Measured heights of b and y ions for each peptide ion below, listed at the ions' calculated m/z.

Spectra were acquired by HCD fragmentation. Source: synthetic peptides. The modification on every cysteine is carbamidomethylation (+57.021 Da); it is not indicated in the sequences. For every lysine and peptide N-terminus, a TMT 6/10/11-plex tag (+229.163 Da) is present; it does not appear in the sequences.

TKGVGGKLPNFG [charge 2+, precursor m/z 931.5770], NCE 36
331.22; 8 b1 / 337.15; 3 y3 / 434.20; 19 y4
547.29; 5 y5 / 658.44; 100 b7++ / 688.48; 14 b2
714.98; 89 b8++ / 745.50; 10 b3 / 766.47; 8 y11++
820.53; 48 b10++ / 844.57; 13 b4 / 894.06; 14 b11++
901.59; 6 b5 / 958.61; 5 b6 / 961.57; 5 y7
1018.59; 13 y8 / 1117.66; 3 y9 / 1174.68; 7 y10
1315.87; 10 b7 / 1428.95; 7 b8 / 1531.94; 3 y11

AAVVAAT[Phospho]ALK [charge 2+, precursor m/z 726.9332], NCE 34
301.21; 45 b1 / 372.24; 63 b2 / 376.28; 100 y1
471.31; 81 b3 / 489.36; 25 y2 / 560.40; 48 y3
570.38; 61 b4 / 641.42; 45 b5 / 712.46; 29 b6
982.55; 5 y7

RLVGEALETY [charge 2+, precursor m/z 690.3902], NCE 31
182.08; 18 y1 / 283.13; 30 y2 / 386.27; 2 b1
392.75; 13 b5++ / 412.17; 2 y3 / 428.27; 14 b6++
484.81; 25 b7++ / 499.36; 1 b2 / 549.33; 100 b8++
598.42; 3 b3 / 599.85; 50 b9++ / 655.45; 1 b4
784.49; 7 b5 / 855.52; 10 b6 / 968.61; 11 b7
1097.65; 15 b8 / 1198.70; 2 b9

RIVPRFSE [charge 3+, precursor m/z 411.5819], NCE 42
148.06; 51 y1 / 193.64; 100 b1++ / 235.09; 28 y2
250.18; 23 b2++ / 299.72; 83 b3++ / 348.24; 18 b4++
382.16; 4 y3 / 386.27; 32 b1 / 426.29; 5 b5++
499.36; 9 b2 / 538.26; 11 y4 / 598.42; 14 b3
635.31; 97 y5 / 695.48; 10 b4 / 734.38; 14 y6
847.47; 13 y7

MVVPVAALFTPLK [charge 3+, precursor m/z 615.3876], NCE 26
293.71; 26 y3++ / 344.23; 11 y4++ / 376.28; 12 y1
489.36; 7 y2 / 559.35; 10 b3 / 586.41; 100 y3
687.46; 36 y4 / 755.47; 7 b5 / 826.51; 10 b6
834.53; 22 y5 / 897.54; 39 b7 / 947.61; 3 y6
1010.63; 16 b8 / 1157.70; 4 b9 / 1258.74; 5 b10

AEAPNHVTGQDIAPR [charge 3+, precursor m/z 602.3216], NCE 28
175.12; 6 y1 / 272.17; 11 y2 / 301.21; 3 b1
343.21; 5 y3 / 425.22; 61 b6++ / 430.25; 12 b2
456.29; 29 y4 / 474.76; 11 b7++ / 501.29; 27 b3
525.28; 5 b8++ / 547.29; 4 y10++ / 553.79; 2 b9++
571.32; 6 y5 / 598.34; 4 b4 / 617.82; 1 b10++
652.84; 1 y12++ / 675.34; 8 b11++ / 688.36; 1 y13++
699.38; 5 y6 / 712.38; 94 b5 / 756.40; 26 y7
767.40; 1 b13++ / 849.44; 6 b6 / 857.45; 100 y8
948.51; 1 b7 / 956.52; 29 y9 / 1093.57; 3 y10
1207.62; 1 y11

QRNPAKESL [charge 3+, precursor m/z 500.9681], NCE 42
132.10; 26 y1 / 219.13; 32 y2 / 257.67; 100 b2++
314.69; 50 b3++ / 358.23; 37 b1 / 363.22; 13 b4++
398.73; 21 b5++ / 437.27; 11 y6++ / 514.33; 15 b2
572.34; 16 y8++ / 628.37; 16 b3 / 705.43; 53 y4
776.47; 27 y5 / 796.46; 27 b5 / 873.52; 68 y6
987.57; 23 y7

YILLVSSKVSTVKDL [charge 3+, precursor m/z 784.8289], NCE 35
393.23; 89 b1 / 506.32; 76 b2 / 604.39; 33 y3
619.40; 83 b3 / 681.94; 59 b8++ / 703.46; 21 y4
717.95; 29 y9++ / 731.48; 38 b9++ / 732.49; 100 b4
761.47; 53 y10++ / 774.99; 15 b10++ / 804.50; 27 y5
811.00; 71 y11++ / 825.52; 18 b11++ / 831.55; 38 b5
867.54; 42 y12++ / 875.05; 18 b12++ / 891.53; 65 y6
918.59; 20 b6 / 924.08; 71 y13++ / 980.63; 48 y14++
990.60; 32 y7